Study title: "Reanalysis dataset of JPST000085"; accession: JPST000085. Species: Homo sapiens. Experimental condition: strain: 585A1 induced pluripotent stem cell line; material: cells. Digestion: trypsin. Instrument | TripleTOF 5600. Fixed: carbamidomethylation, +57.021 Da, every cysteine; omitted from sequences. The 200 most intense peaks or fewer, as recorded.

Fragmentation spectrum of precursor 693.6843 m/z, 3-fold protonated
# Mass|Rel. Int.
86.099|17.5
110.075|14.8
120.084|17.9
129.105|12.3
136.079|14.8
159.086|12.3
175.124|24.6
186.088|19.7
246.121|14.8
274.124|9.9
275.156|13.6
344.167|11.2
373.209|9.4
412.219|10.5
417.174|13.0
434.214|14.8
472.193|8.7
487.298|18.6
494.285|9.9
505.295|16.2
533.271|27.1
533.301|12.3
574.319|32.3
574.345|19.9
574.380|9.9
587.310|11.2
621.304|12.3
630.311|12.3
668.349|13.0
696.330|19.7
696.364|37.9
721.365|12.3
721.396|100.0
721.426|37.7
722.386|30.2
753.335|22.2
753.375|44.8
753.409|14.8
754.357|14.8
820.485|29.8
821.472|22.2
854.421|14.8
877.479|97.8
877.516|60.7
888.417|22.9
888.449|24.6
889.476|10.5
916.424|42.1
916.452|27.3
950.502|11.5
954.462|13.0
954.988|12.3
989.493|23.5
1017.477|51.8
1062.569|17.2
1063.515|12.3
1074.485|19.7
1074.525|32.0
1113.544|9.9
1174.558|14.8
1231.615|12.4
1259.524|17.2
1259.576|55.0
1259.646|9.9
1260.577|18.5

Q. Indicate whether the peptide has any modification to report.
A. The answer is no.

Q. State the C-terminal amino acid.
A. Arginine (R)

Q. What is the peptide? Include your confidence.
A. RYNVYGYTGQGVFSNVVR, 0.99

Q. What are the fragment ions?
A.
434.214	b3
487.298	y4
533.271	b4
574.319	y5
721.396	y6
753.375	b6
877.479	y8
916.424	b7
1017.477	b8
1062.569	y10
1074.485	b9
1259.576	b11
1260.577	b11+i

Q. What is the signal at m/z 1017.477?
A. m/z 1017.477 is assigned as b8, that is, the first 8 residues (RYNVYGYT), charge 1+.